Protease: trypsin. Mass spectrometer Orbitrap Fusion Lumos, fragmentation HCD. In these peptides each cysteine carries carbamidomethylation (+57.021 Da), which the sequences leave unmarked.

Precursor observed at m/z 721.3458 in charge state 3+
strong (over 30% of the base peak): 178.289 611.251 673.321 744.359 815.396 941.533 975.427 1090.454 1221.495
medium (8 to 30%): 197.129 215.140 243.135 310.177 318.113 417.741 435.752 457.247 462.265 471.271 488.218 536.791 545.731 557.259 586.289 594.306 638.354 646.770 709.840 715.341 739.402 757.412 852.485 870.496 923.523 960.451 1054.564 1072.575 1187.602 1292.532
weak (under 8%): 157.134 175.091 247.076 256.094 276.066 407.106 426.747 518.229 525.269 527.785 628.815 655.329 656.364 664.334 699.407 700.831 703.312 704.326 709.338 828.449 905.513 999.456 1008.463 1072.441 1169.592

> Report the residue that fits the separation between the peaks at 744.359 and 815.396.
Spacing 71.037 -> alanine (A), residue mass 71.037.

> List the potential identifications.
ELGKDITLAMDCAASEFYK (confidence 99%)

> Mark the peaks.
{"215.140": "a2", "243.135": "b2", "247.076": "int MD", "276.066": "int DC", "310.177": "y2", "318.113": "int AMD", "407.106": "int MDC", "426.747": "b8-H2O^2+", "435.752": "b8^2+", "457.247": "y3", "462.265": "b9-H2O^2+", "471.271": "b9^2+", "488.218": "y8^2+", "525.269": "b5-H2O", "527.785": "b10-H2O^2+", "536.791": "b10^2+", "545.731": "y9^2+", "586.289": "y4", "594.306": "b11^2+", "611.251": "y10^2+", "638.354": "b6-H2O", "646.770": "y11^2+", "656.364": "b6", "673.321": "y5", "700.831": "b13-H2O^2+", "703.312": "y12^2+", "709.840": "b13^2+", "715.341": "p-H2O^3+", "739.402": "b7-H2O", "744.359": "y6", "757.412": "b7", "815.396": "y7", "852.485": "b8-H2O", "870.496": "b8", "923.523": "b9-H2O", "941.533": "b9", "960.451": "y17^2+", "975.427": "y8", "999.456": "b18-H2O^2+", "1008.463": "b18^2+", "1054.564": "b10-H2O", "1072.441": "y9-H2O", "1072.575": "b10", "1090.454": "y9", "1169.592": "b11-H2O", "1187.602": "b11", "1221.495": "y10", "1292.532": "y11"}

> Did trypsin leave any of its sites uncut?
1 skipped, after K4.

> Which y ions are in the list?
y2, y3, y4, y5, y6, y7, y8, y9, y10, y11, y12 and y17.

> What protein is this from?
Enolase (eno, P0A6Q1), residues 236 to 254.